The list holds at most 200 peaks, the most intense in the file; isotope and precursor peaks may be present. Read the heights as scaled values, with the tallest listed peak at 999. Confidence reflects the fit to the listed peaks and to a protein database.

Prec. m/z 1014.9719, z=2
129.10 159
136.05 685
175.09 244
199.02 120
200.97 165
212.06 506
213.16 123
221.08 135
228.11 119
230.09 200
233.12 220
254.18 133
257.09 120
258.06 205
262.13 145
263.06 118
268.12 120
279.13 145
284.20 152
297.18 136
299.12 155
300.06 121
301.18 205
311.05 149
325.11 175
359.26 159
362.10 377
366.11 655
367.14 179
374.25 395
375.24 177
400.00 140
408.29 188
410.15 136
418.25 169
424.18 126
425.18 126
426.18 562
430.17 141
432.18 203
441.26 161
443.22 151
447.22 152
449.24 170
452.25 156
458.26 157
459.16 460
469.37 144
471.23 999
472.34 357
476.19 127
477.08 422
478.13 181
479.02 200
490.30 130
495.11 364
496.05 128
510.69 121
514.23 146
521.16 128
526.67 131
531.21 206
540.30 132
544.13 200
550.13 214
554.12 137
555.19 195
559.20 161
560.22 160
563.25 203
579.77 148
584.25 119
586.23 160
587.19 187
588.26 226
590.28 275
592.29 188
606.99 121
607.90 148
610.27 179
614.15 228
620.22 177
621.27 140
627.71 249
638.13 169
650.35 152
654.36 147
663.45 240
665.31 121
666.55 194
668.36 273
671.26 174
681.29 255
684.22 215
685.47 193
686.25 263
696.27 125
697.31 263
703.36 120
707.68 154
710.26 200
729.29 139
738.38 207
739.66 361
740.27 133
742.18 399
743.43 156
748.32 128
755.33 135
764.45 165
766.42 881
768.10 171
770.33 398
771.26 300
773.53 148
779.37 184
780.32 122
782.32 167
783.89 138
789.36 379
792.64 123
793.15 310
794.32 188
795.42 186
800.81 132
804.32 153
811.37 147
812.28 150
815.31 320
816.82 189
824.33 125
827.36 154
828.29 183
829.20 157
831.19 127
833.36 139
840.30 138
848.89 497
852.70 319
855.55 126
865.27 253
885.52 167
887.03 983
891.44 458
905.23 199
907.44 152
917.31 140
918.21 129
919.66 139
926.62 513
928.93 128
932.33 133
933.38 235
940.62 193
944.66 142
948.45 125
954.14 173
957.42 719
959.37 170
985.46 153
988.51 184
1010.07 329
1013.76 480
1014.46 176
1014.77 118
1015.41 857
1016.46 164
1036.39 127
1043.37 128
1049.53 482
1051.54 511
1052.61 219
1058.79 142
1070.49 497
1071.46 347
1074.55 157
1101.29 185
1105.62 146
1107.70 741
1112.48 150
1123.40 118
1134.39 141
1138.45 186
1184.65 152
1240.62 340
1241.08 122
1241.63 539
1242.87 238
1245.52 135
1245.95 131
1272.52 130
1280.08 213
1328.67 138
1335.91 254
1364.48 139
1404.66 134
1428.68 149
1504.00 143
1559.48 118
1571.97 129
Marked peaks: 129.10 y1-H2O+ | 136.05 imm. Y | 199.02 b2-H2O+ | 362.10 b3-H2O+ | 374.25 y3+ | 471.23 y4+ | 472.34 y4+ isotope | 477.08 b4-H2O+ | 478.13 b4-H2O+ isotope | 495.11 b4+ | 496.05 b4+ isotope | 590.28 y5-H2O+ | 665.31 y6+ | 789.36 b6+ | 828.29 b7-H2O+ | 957.42 y8+ | 959.37 b8+ | 1070.49 y9+ | 1071.46 y9+ isotope | 1240.62 y11+ | 1364.48 b11+
Candidate: ESYDMYGIIYEGHPNLK
Conf.: 0.99
Other possibilities: none
Elemental formula: C92H133N21O29S | Bond coverage: 7 of 16 | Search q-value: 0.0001 | From protein: NAD(P)H-quinone oxidoreductase subunit J (ndhJ, Q10YT5) | Protein's organism: Trichodesmium erythraeum | Measured neutral mass: 2027.929 Da | Stretches of unproven order: E1-D4, M5-Y6, G7-I8, Y10-E11, G12-H13, N15-K17

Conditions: Taxon: Trichodesmium erythraeum IMS101. The sample: strain: IMS101. The proteins had been digested by trypsin. What were the spectra measured on? Orbitrap Fusion. Expect fragment mass errors of up to 0.5 m/z.